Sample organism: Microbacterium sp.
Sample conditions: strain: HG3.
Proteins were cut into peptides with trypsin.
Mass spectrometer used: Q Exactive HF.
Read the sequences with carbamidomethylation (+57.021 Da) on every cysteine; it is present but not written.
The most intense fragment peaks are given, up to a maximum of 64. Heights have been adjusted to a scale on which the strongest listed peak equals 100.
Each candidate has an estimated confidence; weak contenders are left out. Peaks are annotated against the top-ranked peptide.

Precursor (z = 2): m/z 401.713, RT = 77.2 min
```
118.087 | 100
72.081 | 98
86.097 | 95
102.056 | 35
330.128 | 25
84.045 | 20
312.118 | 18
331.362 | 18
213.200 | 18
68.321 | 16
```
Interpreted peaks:
118.09: y1
330.13: b3
312.12: b3-18
102.06: a1
72.08: immonium V
84.05: immonium E-18
86.10: immonium L/I
Proposed peptide: EAELLEV
Probability correct: 0.80
Competing matches: something else, 0.20
Precursor neutral mass: 801.411 Da